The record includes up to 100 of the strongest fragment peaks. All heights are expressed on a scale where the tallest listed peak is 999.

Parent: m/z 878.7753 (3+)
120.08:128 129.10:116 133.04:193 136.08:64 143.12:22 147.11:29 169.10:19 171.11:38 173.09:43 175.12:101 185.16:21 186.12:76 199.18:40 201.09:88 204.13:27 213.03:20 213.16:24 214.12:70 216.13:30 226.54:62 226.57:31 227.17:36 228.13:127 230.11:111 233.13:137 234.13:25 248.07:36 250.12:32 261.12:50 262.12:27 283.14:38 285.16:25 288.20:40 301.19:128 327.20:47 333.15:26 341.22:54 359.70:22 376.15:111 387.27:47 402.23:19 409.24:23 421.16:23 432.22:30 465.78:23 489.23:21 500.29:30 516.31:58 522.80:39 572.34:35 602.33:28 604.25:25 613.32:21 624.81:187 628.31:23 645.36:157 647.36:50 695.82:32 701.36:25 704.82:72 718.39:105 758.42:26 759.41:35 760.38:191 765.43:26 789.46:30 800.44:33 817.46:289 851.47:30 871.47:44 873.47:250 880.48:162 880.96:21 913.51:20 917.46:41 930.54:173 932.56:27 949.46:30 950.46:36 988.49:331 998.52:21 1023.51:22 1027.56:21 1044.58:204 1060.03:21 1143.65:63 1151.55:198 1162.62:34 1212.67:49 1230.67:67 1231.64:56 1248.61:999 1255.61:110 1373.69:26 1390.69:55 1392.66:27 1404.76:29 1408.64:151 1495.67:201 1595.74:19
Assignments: y15(2+) at 817.46, immonium F at 120.08, y3 at 301.19, y1-H2O at 129.10, b2 at 201.09, y2-H2O at 186.12, y9 at 871.47, a2 at 173.09, y1 at 147.11, y2 at 204.13, y19-NH3(2+) at 1023.51, y4 at 402.23
Ranked matches:
1. AELGNSENADKLFNFLNAGNLTPGK (confidence 90%)
Molecular formula: C115H180N32O39; Bonds covered: 7 of 24; Observed mass: 2633.304 Da; Order taken from the database: A1-E2, L3-D10, K11-L16, N17-L21

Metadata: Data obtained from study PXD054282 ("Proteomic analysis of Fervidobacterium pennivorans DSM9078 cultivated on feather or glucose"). The analysed material came from Fervidobacterium pennivorans DSM 9078. Proteins were proteolysed with trypsin. For these measurements the instrument was Orbitrap Exploris 480.